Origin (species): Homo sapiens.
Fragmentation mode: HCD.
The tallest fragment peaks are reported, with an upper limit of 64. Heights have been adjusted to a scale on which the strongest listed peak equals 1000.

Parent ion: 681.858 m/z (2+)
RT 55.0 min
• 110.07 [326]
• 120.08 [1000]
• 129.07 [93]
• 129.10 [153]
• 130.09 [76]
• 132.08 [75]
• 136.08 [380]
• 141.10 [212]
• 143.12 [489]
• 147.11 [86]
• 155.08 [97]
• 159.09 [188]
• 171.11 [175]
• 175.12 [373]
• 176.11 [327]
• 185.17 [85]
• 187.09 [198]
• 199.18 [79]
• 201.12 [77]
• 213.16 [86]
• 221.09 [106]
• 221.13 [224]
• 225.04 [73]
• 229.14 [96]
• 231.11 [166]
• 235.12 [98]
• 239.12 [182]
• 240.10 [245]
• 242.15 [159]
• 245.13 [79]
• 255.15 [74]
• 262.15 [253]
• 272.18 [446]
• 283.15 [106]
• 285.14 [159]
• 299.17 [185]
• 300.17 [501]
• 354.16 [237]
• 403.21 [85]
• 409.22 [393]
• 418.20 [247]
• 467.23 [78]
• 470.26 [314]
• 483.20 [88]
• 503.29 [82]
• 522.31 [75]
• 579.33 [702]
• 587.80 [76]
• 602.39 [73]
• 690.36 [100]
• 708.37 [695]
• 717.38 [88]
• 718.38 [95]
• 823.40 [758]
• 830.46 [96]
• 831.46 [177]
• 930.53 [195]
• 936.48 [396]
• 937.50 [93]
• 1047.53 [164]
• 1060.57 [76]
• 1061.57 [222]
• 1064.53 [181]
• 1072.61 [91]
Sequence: GLQQLDEGLFSR
Confidence: confident
Modifications: none; Molecular formula: C59H95N17O20; Theoretical neutral mass: 1361.6939 Da; Matched intensity: 46%; Bonds covered: 10 of 11; Protein: Vasorin (VASN, Q6EMK4); Residues: 203-214; Precursor neutral mass: 1361.701 Da
Assignments:
• 110.07 [326] <?>
• 120.08 [1000] <Imm-F>
• 129.07 [93] <?>
• 129.10 [153] <?>
• 130.09 [76] <?>
• 132.08 [75] <?>
• 136.08 [380] <?>
• 141.10 [212] <?>
• 143.12 [489] <a2>
• 147.11 [86] <?>
• 155.08 [97] <?>
• 159.09 [188] <?>
• 171.11 [175] <b2>
• 175.12 [373] <y1>
• 176.11 [327] <?>
• 185.17 [85] <?>
• 187.09 [198] <?>
• 199.18 [79] <?>
• 201.12 [77] <?>
• 213.16 [86] <?>
• 221.09 [106] <?>
• 221.13 [224] <?>
• 225.04 [73] <?>
• 229.14 [96] <?>
• 231.11 [166] <?>
• 235.12 [98] <?>
• 239.12 [182] <?>
• 240.10 [245] <?>
• 242.15 [159] <internal-LQ>
• 245.13 [79] <y2-NH3>
• 255.15 [74] <?>
• 262.15 [253] <y2>
• 272.18 [446] <?>
• 283.15 [106] <?>
• 285.14 [159] <?>
• 299.17 [185] <b3>
• 300.17 [501] <?>
• 354.16 [237] <?>
• 403.21 [85] <?>
• 409.22 [393] <y3>
• 418.20 [247] <?>
• 467.23 [78] <?>
• 470.26 [314] <?>
• 483.20 [88] <?>
• 503.29 [82] <?>
• 522.31 [75] <y4>
• 579.33 [702] <y5>
• 587.80 [76] <y10-H2O^2+>
• 602.39 [73] <?>
• 690.36 [100] <y6-H2O>
• 708.37 [695] <y6>
• 717.38 [88] <?>
• 718.38 [95] <?>
• 823.40 [758] <y7>
• 830.46 [96] <?>
• 831.46 [177] <?>
• 930.53 [195] <?>
• 936.48 [396] <y8>
• 937.50 [93] <?>
• 1047.53 [164] <y9-NH3>
• 1060.57 [76] <?>
• 1061.57 [222] <?>
• 1064.53 [181] <y9>
• 1072.61 [91] <?>